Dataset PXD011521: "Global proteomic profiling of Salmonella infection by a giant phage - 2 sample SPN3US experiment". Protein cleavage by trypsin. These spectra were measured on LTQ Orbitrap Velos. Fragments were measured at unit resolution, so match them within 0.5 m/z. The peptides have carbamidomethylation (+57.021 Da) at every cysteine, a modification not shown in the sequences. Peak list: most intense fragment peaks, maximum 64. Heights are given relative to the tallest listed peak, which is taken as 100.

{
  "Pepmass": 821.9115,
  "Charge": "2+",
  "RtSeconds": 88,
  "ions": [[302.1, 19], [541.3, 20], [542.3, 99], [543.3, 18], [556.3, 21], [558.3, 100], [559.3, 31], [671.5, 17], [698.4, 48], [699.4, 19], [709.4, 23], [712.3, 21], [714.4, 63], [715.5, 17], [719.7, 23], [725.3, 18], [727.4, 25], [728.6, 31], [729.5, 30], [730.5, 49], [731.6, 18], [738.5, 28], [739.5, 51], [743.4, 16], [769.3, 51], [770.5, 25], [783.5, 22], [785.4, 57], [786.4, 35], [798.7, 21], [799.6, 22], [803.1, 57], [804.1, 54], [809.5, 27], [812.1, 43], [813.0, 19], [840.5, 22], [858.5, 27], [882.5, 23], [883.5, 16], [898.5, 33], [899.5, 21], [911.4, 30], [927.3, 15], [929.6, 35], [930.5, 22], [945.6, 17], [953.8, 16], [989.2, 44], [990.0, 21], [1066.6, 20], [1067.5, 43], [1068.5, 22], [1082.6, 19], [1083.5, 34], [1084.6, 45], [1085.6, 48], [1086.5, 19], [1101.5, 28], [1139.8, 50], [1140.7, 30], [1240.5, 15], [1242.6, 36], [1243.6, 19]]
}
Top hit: none found